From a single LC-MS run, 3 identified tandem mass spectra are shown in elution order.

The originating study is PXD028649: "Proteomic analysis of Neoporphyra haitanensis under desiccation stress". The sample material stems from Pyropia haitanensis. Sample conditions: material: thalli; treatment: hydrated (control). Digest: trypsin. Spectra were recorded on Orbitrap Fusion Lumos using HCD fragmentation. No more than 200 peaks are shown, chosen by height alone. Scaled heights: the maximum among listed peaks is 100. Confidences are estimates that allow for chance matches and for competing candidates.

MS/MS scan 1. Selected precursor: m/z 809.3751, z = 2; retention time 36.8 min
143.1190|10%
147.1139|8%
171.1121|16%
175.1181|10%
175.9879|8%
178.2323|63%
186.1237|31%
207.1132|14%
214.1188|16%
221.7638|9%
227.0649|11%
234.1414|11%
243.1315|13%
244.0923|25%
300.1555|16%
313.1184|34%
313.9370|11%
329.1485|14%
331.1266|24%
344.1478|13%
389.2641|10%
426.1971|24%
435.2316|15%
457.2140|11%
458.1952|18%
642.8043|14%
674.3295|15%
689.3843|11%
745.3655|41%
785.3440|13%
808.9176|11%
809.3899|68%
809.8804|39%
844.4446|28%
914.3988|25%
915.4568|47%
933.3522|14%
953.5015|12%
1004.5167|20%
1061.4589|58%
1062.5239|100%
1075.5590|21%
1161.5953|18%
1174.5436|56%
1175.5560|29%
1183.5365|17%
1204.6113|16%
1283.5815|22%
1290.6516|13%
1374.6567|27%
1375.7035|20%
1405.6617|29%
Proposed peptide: DQSIIFEVNDNSSK and a sodium ion in place of a proton (+21.982 Da), position not fixed by the fragments
Est. probability: 90%
Interpreted peaks: 1061.4589 y9 | 1174.5436 y10 | 915.4568 b8-NH3 | 313.1184 b3-H2O | 1175.5560 y10 isotope | 1374.6567 y12 | 244.0923 b2 | 914.3988 y8 | 426.1971 b4-H2O | 331.1266 b3 | 1183.5365 b10 | 785.3440 y7 | 227.0649 b2-NH3 | 147.1139 y1

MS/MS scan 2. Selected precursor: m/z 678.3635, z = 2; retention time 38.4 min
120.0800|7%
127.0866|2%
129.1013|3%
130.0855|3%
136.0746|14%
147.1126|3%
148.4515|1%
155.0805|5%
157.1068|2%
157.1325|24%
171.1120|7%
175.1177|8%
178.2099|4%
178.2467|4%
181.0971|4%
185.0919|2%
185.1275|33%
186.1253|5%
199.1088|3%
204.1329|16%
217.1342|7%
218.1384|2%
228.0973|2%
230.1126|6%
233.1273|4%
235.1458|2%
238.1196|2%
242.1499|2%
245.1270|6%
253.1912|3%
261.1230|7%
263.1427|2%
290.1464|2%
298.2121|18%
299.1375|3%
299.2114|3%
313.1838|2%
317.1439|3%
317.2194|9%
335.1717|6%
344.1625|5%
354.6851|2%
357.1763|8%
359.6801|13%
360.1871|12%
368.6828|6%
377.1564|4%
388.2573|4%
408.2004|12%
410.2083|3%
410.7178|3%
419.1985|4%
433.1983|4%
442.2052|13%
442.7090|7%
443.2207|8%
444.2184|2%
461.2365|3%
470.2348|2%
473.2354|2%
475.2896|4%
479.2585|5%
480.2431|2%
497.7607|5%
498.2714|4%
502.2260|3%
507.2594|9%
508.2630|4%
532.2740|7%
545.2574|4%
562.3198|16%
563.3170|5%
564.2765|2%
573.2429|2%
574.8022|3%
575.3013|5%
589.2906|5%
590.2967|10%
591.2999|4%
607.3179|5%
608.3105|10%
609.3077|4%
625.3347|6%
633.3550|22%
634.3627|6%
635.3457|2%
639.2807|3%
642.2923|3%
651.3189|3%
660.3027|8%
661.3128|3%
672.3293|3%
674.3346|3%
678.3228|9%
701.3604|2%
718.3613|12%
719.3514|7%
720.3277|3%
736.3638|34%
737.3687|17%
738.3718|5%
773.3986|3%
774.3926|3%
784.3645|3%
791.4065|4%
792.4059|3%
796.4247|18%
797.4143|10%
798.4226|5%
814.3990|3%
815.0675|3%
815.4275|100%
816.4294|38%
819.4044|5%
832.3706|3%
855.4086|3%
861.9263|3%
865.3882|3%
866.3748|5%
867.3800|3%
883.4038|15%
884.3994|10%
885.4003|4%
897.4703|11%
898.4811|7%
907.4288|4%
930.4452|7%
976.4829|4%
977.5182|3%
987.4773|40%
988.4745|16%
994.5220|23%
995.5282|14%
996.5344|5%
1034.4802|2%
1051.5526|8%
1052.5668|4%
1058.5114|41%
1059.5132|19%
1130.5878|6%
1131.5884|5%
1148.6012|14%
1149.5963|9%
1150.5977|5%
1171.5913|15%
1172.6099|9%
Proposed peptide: ALLAGDPSVLEDR
Est. probability: 99%
Molecular formula: C58H98N16O21
Precursor mass error: +2.4 ppm
Bond coverage: 9 of 12
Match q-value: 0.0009
Cleavage: one end was not made by the enzyme
Interpreted peaks: 815.4275 y7 | 1058.5114 y10 | 987.4773 y9 | 816.4294 y7 isotope | 185.1275 b2 | 157.1325 a2 | 1059.5132 y10 isotope | 298.2121 b3 | 988.4745 y9 isotope | 1171.5913 y11 | 718.3613 y6 | 797.4143 y7-H2O | 357.1763 internal LAGD | 175.1177 y1 | 532.2740 y4 | 930.4452 y8 | 798.4226 y7-H2O isotope | 290.1464 y2 | 157.1068 y1-H2O | 242.1499 internal LAG

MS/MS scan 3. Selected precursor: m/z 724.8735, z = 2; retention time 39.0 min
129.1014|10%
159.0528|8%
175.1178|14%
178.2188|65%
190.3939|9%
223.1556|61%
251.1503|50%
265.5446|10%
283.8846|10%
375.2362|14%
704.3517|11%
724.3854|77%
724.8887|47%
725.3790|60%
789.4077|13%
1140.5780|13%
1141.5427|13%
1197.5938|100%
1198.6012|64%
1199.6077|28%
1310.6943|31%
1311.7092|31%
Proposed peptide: HLGTSYLWDTVR via the M+1 peak
Est. probability: 90%
Molecular formula: C66H98N18O19
Bond coverage: 5 of 11
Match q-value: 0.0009
Interpreted peaks: 1197.5938 y10 | 1198.6012 y10 isotope | 223.1556 a2 | 251.1503 b2 | 1310.6943 y11 | 1199.6077 y10 2nd isotope | 375.2362 y3 | 175.1178 y1 | 1140.5780 y9